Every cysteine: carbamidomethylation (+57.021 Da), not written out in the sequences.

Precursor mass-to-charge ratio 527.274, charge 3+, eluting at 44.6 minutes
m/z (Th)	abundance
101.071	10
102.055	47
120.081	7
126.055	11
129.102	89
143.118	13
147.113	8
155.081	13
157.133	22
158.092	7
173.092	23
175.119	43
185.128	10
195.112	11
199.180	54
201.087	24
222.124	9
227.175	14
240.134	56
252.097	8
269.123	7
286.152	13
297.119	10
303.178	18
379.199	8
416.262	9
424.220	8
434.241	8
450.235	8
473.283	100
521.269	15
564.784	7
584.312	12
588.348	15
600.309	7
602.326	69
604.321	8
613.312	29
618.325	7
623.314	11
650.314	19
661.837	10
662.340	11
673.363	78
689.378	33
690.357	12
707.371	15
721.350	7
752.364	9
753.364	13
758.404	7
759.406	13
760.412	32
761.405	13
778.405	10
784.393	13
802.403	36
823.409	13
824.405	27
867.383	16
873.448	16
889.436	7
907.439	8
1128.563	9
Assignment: EKPPPSAAEAEGLQR (99%)
Modifications: none | Chemical formula: C67H110N20O24 | Calculated monoisotopic mass: 1578.8002 Da | Matched intensity: 58% | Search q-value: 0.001 | Measured neutral mass: 1578.800 Da | Termini: one end was not made by the enzyme
Peak labels: imm. Q (101.07) | a1 (102.06) | y1-NH3 (158.09) | int(AE-CO) (173.09) | y1 (175.12) | int(PP) (195.11) | int(AE) (201.09) | b2-H2O (240.13) | y2-NH3 (286.15) | y2 (303.18) | int(PPPS) (379.20) | y3 (416.26) | int(PPSAA) (424.22) | b4-H2O (434.24) | int(PPPSA) (450.24) | y4 (473.28) | precursor-H2O+++ (521.27) | y11++ (564.78) | y5-H2O (584.31) | y5 (602.33) | y12++ (613.31) | b6-H2O (618.33) | y13++ (661.84) | y13++ 13C (662.34) | y6 (673.36) | b7 (707.37) | b8 (778.41) | y7-H2O (784.39) | y7 (802.40) | y8 (873.45) | b9-H2O (889.44) | y11 (1128.56)

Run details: In terms of species, the sample is from Chlorella vulgaris. Conditions of this sample: material: whole cells; treatment: spark discharge; extract: pellet; time: directly processed. The digesting enzyme was trypsin. Precursors were fragmented using HCD; instrument: Q Exactive.